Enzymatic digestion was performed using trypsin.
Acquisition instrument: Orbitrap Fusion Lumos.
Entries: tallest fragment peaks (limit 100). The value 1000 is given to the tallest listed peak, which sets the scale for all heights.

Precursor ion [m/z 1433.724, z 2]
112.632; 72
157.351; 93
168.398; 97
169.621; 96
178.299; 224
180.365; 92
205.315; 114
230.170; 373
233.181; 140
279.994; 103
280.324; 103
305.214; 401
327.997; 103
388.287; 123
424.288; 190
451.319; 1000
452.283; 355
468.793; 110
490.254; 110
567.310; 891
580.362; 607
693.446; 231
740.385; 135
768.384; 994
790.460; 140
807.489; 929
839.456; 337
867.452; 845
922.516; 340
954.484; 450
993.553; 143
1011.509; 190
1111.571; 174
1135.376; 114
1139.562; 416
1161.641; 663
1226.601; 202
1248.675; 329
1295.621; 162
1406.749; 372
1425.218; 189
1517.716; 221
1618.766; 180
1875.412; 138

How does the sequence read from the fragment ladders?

Precursor m/z 1433.724, charge 2+, neutral mass 2865.433 Da.

The y series goes from the C-terminus, and its starting value is water plus a proton (19.018):
y1 451.319: +432.301 = K(+304.21)
y2 580.362: +129.043 = E
y3 693.446: +113.084 = L/I
y4 807.489: +114.043 = N
y5 922.516: +115.027 = D
y6 993.553: +71.037 = A
y8 1161.641: +168.088 = a gap that could be A + P
y9 1248.675: +87.034 = S
y11 1406.749: +158.074 = a gap that could be A + S, or G + T
From the last y ion to the intact peptide (MH+): 1459.69 = a gap that this step does not resolve

b ladder from the N-terminus, baseline proton = 1.007:
b1 452.283: +451.276 = F with the terminal +304.21
b2 567.310: +115.027 = D
b4 768.384: +201.074 = a gap that could be N + S
b5 867.452: +99.068 = V
b6 954.484: +87.032 = S
b7 1011.509: +57.025 = G
b8 1139.562: +128.053 = Q
b9 1226.601: +87.039 = S
b 1517.716: +291.115 = a gap that could be Q + Y
b 1618.766: +101.050 = T

b 1226.601 plus y 1406.749 differs from the neutral mass plus two protons by 234.10 = a gap that could be A + Y, or F + S, or H + P
b 1517.716 plus y 1406.749 differs from the neutral mass plus two protons by 57.02 = G

These singly charged ions give only part of the sequence: [TMTpro]-FD[201.074]VSGQS[234.10]GTS[168.088]ADNLEK[TMTpro]. I and L are not distinguished.

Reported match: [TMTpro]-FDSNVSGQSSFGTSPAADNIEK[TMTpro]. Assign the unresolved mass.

201.074 Da is SN, whose residues add up to 201.075.
234.10 Da is SF, whose residues add up to 234.100.
168.088 Da is PA, whose residues add up to 168.090.
Calculated mass 2865.428 Da; observed 2865.433 Da.

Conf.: 99%
Explained peaks: {"cleaved tag": 305.214, "a(1)": 424.288, "y(1)": 451.319, "b(1)": 452.283, "b(2)": 567.310, "y(2)": 580.362, "y(3)": 693.446, "a(4)": 740.385, "b(4)": 768.384, "y(4)-NH3": 790.460, "y(4)": 807.489, "a(5)": 839.456, "b(5)": 867.452, "y(5)": 922.516, "b(6)": 954.484, "y(6)": 993.553, "b(7)": 1011.509, "a(8)": 1111.571, "b(8)": 1139.562, "y(8)": 1161.641, "b(9)": 1226.601, "y(9)": 1248.675, "b(10)-H2O": 1295.621, "y(11)": 1406.749, "precursor-NH3++": 1425.218, "b(12)": 1517.716, "b(13)": 1618.766}